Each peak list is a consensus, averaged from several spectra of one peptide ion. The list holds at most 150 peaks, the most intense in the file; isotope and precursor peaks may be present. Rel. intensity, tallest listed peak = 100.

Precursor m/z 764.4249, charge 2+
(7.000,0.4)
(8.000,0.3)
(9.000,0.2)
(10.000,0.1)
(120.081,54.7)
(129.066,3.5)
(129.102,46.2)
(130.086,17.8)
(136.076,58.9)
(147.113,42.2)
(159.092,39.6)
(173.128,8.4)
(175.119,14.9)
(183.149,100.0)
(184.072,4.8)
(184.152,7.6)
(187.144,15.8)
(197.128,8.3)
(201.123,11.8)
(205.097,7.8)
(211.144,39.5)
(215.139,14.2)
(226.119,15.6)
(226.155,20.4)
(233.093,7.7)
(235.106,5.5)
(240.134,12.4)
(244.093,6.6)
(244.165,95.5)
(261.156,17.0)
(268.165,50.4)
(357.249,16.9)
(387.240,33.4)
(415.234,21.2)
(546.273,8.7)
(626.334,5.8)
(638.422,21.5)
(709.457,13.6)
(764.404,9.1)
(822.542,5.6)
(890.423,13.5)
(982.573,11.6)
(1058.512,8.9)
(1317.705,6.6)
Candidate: PLGFMC(+57.02)IAPAILPK
Match probability: 0.99
PTMs: carbamidomethylation on C6; Elemental formula: C72H118N16O16S2; Monoisotopic mass: 1526.8353 Da; Backbone bonds with an ion: 11 of 13; Order not fixed by the main ion series: P1-L2, P9-A10
Peak assignments: 147.113 y1; 244.165 y2; 357.249 y3; 638.422 y6; 709.457 y7; 822.542 y8; 982.573 y9; 1317.705 y12; 211.144 b2; 268.165 b3; 415.234 b4; 546.273 b5; 890.423 b8; 1058.512 b10; 129.102 y1-H2O; 130.086 y1-NH3; 226.155 y2-H2O; 183.149 a2; 387.240 a4; 205.097 internal GF; 240.134 internal APA; 120.081 imm F; 184.152 a2 isotope

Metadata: The biological source of the sample is Escherichia coli. How were the ions fragmented? By HCD.